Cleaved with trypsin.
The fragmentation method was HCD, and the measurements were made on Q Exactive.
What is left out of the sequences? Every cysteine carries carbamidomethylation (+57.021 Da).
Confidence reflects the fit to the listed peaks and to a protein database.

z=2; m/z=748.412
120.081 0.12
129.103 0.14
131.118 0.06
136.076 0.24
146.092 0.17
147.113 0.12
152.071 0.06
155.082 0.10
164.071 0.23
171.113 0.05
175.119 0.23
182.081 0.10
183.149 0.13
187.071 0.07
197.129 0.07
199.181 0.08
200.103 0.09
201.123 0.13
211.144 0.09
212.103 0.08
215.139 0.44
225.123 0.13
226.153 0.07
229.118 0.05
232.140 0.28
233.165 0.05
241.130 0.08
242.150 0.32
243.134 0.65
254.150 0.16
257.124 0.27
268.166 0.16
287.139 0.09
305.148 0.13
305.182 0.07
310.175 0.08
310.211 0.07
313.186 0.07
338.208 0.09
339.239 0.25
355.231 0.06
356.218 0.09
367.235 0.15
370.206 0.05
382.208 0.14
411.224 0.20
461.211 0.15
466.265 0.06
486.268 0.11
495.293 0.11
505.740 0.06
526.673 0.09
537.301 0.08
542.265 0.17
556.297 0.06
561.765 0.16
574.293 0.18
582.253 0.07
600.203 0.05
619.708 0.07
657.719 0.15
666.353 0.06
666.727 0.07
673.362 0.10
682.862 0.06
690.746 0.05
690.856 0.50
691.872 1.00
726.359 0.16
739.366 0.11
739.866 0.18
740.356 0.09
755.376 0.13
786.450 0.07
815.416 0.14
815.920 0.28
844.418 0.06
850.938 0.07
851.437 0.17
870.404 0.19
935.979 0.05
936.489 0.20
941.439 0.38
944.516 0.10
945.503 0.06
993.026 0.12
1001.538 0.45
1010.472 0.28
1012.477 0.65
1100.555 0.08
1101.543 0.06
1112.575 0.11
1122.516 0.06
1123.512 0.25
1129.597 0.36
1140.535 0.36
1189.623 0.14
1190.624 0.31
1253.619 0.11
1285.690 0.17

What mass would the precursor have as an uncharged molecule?
From (m/z − 1.00728) × 2 we get 1494.809 Da.

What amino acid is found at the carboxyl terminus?
Arginine, i.e. R.

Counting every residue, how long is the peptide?
It contains 16 residues.

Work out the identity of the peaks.
175.119 [y1], 232.140 [y2], 461.211 [y5], 574.293 [y6], 673.362 [y7], 786.450 [y8], 944.516 [y10], 1001.538 [y11], 1129.597 [y12], 1285.690 [y14], 691.872 [y15++], 211.144 [b2], 268.166 [b3], 367.235 [b4], 495.293 [b5], 1112.575 [y12-NH3], 556.297 [y12-H2O++], 682.862 [y15-H2O++], 183.149 [a2], 339.239 [a4], 254.150 [internal-PGV], 382.208 [internal-PGVQ]

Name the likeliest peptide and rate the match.
1. LPGVQGGTLVLGGDGR: 99%

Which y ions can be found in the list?
y1, y2, y5, y6, y7, y8, y10, y11, y12, y14 and y15.

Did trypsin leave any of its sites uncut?
None were missed.

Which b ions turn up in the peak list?
b2, b3, b4 and b5.

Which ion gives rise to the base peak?
That's y15++ at m/z 691.872, in other words the last 15 residues (PGVQGGTLVLGGDGR), charge 2+.